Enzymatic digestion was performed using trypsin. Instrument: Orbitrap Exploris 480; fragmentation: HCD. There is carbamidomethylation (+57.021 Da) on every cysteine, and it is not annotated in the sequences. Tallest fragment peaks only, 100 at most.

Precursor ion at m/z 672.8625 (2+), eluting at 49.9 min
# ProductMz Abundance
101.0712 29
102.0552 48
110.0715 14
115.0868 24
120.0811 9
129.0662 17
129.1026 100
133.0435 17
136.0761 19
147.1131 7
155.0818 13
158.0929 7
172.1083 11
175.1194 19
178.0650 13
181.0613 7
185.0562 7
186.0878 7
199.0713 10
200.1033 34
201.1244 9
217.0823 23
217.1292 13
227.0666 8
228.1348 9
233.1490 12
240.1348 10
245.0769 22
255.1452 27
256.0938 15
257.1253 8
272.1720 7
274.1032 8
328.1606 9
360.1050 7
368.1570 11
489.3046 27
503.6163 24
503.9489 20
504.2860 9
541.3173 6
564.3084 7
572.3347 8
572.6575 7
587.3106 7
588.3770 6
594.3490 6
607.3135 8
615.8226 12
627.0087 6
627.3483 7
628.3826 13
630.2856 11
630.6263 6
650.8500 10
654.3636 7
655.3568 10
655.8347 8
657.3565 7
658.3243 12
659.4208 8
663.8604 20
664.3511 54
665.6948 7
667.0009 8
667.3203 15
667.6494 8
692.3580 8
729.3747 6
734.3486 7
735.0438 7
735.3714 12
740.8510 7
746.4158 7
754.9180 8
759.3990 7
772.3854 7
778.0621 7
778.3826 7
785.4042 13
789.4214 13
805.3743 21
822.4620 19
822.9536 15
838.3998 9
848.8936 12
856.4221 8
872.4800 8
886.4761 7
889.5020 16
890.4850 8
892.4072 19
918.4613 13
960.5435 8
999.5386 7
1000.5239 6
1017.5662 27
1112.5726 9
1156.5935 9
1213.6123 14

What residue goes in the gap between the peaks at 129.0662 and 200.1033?
Gap of 71.0371 observed, consistent with residue mass 71.0371 for alanine (A).

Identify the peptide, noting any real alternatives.
GAAQGATEAVKQTL
Estimated confidence: confident, 99%

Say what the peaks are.
664.3511 precursor-NH3++
102.0552 Imm-E
200.1033 b3
101.0712 a2
489.3046 y4
1017.5662 y10
663.8604 precursor-H2O++
129.0662 b2
889.5020 y8
1213.6123 b13
233.1490 y2
172.1083 a3
368.1570 b5-NH3
328.1606 b4
1112.5726 b12
838.3998 b10-H2O
659.4208 y6
257.1253 internal AQG
856.4221 b10
607.3135 b13++
872.4800 y8-NH3
960.5435 y9
999.5386 y10-H2O
564.3084 y11-H2O++
1000.5239 y10-NH3
588.3770 y5

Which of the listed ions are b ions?
b2, b3, b4, b10, b12 and b13.

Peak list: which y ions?
y2, y4, y5, y6, y8, y9 and y10.

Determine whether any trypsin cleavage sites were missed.
Missed cleavages: 1; C-terminal to K11.